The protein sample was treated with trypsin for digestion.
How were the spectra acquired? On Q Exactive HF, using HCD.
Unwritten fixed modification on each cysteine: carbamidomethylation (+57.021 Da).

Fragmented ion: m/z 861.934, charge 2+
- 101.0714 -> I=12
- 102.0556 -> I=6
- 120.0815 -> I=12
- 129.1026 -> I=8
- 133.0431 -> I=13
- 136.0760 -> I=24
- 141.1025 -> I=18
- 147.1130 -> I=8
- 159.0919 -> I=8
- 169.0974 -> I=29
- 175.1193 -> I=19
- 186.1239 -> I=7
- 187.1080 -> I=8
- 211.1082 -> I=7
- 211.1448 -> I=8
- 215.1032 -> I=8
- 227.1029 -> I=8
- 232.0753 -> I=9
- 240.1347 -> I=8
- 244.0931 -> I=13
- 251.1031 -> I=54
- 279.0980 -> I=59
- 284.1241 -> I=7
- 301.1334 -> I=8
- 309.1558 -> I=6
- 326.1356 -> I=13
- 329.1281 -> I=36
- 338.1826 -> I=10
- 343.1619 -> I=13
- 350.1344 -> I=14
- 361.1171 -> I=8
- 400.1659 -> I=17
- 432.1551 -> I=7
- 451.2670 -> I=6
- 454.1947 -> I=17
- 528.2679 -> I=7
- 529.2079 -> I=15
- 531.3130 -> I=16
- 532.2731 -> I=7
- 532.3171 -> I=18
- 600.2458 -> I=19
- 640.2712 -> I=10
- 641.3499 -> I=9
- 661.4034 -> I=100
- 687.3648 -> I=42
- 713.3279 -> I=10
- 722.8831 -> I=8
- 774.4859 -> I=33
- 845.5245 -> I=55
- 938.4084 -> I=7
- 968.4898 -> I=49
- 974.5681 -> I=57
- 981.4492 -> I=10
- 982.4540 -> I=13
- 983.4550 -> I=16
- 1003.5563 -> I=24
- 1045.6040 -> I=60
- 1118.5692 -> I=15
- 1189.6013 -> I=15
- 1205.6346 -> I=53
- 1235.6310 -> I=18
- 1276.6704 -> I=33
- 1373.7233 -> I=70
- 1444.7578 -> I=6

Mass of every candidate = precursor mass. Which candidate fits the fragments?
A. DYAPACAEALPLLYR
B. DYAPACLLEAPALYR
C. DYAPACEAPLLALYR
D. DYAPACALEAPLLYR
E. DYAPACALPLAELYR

It's A: DYAPACAEALPLLYR. Matched b and y fragment ions: 16 for A, 12 for B, 13 for C, 14 for D and 13 for E.

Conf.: confident
Identified fragments:
175.1193,y1
338.1826,y2
451.2670,y3
661.4034,y5
774.4859,y6
845.5245,y7
974.5681,y8
1045.6040,y9
1205.6346,y10
1276.6704,y11
1373.7233,y12
687.3648,y12^2
1444.7578,y13
722.8831,y13^2
279.0980,b2
350.1344,b3
251.1031,a2
141.1025,internal-AP-CO
169.0974,internal-AP
211.1448,internal-LP
232.0753,internal-AC
240.1347,internal-APA
329.1281,internal-PAC
361.1171,internal-CAE
400.1659,internal-APAC
432.1551,internal-ACAE
529.2079,internal-PACAE
600.2458,internal-PACAEA
102.0556,immonium E
133.0431,immonium C(cam)
136.0760,immonium Y